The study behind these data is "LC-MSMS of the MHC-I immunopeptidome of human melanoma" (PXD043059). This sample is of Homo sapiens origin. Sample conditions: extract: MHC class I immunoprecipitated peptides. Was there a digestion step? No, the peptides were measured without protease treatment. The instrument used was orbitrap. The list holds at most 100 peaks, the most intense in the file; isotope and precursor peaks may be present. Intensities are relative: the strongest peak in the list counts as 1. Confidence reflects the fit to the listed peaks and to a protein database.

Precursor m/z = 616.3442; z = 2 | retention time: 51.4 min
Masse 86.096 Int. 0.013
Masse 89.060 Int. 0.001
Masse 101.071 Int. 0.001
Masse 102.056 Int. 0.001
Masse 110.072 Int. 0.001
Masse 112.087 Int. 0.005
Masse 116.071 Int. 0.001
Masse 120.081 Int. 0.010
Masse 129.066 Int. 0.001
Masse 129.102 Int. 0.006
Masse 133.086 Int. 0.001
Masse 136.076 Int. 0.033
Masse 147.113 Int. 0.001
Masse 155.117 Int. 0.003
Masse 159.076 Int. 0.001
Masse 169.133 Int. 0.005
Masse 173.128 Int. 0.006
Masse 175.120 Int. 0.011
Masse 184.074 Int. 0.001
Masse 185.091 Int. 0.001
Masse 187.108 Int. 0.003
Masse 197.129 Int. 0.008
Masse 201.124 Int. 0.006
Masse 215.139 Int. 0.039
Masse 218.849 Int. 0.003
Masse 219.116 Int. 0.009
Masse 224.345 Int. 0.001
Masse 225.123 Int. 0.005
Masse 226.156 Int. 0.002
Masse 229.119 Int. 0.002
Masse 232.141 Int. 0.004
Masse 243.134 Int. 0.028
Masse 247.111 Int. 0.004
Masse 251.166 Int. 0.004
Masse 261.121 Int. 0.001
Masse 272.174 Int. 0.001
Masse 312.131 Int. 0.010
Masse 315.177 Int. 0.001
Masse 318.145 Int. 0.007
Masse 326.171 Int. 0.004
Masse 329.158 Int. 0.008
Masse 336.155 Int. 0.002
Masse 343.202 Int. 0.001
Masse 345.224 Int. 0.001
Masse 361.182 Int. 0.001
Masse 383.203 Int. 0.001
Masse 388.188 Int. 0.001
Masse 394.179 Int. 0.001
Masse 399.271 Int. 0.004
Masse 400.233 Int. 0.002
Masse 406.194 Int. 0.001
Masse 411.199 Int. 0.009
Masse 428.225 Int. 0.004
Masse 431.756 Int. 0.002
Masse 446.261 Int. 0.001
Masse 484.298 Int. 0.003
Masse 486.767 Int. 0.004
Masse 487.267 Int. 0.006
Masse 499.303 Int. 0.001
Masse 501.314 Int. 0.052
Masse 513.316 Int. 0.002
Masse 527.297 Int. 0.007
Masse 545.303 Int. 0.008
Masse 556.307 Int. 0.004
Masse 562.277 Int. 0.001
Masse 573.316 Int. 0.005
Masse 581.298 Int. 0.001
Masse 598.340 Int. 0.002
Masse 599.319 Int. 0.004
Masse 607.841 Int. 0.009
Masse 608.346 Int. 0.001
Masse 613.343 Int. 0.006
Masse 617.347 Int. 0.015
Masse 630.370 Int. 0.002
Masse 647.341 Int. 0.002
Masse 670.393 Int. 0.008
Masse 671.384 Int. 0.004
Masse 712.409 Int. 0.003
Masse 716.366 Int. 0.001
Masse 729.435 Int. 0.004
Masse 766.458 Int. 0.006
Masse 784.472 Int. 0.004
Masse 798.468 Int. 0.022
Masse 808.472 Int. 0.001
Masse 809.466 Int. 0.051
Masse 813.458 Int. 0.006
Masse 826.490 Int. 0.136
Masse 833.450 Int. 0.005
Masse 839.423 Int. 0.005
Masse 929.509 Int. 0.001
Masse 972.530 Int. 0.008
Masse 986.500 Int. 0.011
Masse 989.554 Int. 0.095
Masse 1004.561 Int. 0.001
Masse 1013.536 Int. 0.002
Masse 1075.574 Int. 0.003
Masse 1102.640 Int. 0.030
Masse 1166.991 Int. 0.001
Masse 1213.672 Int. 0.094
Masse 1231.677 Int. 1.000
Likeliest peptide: EIYPVEIRGR (90%)
Molecular formula: C55H90N16O16; Precursor mass error: +1.4 ppm; Matched intensity: 77%; Bonds covered: 7 of 9; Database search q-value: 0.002
Fragment ions: immonium L/I 86.10, a1 102.06, immonium R-NH3 112.09, immonium Y 136.08, y1 175.12, a2 215.14, b2-H2O 225.12, y2 232.14, b2 243.13, internal PVE 326.17, b3-H2O 388.19, b3 406.19, y4-NH3 484.30, y8-NH3²⁺ 486.77, y5-NH3 613.34, y5 630.37, y6-NH3 712.41, y6 729.44, y7-NH3 809.47, y7 826.49, y8-NH3 972.53, y8 989.55, y9 1102.64, precursor 1231.68